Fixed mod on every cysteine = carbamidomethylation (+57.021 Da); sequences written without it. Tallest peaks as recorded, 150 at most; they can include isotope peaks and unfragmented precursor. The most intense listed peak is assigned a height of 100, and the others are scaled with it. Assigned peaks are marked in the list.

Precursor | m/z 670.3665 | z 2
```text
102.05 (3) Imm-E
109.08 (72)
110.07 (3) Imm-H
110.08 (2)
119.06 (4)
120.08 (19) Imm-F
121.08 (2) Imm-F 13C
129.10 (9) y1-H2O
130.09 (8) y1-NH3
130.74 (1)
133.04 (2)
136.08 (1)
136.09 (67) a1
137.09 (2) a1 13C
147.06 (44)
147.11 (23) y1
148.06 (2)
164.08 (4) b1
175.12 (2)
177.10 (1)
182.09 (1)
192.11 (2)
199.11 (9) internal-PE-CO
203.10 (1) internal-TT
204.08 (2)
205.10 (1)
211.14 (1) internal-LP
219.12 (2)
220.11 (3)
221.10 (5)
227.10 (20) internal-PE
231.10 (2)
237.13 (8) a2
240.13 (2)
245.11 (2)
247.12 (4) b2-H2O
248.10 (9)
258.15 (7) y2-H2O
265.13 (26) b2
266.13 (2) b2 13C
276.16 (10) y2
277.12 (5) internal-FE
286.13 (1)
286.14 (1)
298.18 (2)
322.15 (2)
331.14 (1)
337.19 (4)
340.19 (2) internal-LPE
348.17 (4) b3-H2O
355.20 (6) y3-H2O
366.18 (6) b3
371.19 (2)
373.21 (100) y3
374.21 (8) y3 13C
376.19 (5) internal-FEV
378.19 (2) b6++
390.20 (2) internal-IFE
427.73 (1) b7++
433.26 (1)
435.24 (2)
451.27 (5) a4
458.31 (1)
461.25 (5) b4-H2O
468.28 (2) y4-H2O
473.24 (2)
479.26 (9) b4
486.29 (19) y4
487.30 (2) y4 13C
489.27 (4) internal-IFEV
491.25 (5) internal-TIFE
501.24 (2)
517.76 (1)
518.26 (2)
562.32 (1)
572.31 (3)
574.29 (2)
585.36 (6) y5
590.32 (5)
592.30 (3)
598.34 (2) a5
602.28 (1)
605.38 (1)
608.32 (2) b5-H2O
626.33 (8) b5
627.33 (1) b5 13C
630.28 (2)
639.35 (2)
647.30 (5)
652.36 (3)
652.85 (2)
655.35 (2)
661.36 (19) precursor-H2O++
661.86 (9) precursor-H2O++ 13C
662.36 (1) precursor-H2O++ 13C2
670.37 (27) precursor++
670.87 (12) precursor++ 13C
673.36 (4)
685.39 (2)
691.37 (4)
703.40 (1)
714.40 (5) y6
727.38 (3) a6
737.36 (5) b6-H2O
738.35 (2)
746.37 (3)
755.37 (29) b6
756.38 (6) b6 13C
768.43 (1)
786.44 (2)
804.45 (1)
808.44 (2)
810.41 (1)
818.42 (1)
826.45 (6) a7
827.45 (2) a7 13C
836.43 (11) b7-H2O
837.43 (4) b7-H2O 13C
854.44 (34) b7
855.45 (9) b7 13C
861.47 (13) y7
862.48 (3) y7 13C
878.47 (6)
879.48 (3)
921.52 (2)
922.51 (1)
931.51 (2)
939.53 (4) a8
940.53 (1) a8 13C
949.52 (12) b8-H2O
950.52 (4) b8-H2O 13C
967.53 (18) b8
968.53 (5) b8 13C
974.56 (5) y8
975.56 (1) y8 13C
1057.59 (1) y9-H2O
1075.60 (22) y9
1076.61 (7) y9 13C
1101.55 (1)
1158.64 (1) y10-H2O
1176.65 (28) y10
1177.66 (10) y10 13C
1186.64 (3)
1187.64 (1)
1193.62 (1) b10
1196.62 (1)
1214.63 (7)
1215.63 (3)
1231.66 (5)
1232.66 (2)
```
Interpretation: (+26)-HTTIFEVLPEK (0.80)
Precursor neutral mass: 1338.718 Da

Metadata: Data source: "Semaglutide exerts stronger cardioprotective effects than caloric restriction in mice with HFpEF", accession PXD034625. This sample is of Mus musculus origin. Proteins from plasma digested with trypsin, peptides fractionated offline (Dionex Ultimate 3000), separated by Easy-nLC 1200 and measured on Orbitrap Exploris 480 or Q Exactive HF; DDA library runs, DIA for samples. Protease used: trypsin. Fragmentation | HCD.